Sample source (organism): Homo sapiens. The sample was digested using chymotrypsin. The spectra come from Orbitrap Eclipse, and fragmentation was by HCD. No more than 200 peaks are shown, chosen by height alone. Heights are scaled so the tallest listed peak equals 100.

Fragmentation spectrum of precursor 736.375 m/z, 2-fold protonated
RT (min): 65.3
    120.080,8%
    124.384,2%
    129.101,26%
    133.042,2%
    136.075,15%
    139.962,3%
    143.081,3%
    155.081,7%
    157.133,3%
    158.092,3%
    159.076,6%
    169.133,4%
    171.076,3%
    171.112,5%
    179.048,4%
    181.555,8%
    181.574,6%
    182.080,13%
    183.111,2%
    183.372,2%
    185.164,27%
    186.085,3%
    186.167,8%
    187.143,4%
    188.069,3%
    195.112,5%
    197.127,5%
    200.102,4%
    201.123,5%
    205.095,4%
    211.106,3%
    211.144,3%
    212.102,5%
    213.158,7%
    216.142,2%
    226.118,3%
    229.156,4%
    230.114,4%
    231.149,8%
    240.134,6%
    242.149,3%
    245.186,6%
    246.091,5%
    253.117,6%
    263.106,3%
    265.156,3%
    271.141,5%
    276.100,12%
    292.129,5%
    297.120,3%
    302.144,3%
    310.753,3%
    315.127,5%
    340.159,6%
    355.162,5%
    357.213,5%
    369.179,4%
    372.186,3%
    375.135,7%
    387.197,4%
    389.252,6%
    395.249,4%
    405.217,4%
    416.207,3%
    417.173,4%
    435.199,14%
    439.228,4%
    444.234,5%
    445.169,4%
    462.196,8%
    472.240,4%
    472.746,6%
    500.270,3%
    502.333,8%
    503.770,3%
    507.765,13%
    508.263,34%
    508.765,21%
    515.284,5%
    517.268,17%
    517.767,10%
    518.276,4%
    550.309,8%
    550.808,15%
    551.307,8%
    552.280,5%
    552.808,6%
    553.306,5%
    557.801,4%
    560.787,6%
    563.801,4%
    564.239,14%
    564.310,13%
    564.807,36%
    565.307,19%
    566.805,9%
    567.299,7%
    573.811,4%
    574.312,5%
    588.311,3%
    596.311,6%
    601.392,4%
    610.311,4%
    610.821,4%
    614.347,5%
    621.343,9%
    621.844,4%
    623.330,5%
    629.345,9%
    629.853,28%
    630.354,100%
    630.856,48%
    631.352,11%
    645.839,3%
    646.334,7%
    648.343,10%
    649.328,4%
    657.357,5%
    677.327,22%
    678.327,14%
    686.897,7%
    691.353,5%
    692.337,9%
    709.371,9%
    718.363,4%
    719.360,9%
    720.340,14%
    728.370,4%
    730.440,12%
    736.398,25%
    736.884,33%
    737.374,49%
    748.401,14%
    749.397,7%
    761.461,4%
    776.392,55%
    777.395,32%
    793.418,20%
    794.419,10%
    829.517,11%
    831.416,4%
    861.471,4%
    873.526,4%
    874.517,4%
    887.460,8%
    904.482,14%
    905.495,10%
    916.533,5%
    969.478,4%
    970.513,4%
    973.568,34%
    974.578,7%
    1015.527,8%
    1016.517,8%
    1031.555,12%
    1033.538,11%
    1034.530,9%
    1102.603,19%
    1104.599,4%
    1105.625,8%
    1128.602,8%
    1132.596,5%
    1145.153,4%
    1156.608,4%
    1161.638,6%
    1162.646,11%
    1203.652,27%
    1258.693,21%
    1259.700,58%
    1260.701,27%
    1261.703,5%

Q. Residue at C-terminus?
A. Tyrosine (Y)

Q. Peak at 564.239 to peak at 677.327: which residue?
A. The spacing of 113.088 matches leucine or isoleucine (L/I), whose residue mass is 113.084.

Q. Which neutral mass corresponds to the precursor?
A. M = (m/z − 1.00728) × 2 = 1470.735 Da.

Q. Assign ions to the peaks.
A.
mz,ion
182.080,y1 +Y
253.117,y2 +A
435.199,b3 +RYD
564.239,b4 +E
677.327,b5 +I
776.392,b6 +V
904.482,b7 +K
1033.538,b8 +E
517.268,b8(2+)
1132.596,b9 +V
566.805,b9(2+)
610.311,b10(2+) +S
645.839,b11(2+) +A
649.328,y11-H2O(2+)
887.460,b7-NH3
444.234,b7-NH3(2+)
1015.527,b8-H2O
1016.517,b8-NH3
508.263,b8-H2O(2+)
557.801,b9-H2O(2+)
748.401,a6
1104.599,a9
357.213,internal VKE
136.075,Y immonium
508.765,b8-H2O(2+) 13C
517.767,b8(2+) 13C
678.327,b5 13C
777.395,b6 13C

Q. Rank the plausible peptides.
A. RYDEIVKEVSAY
How sure: 99%

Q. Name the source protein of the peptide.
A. Elongation factor 1-alpha 2 (EEF1A2, Q05639), residues 166 to 177.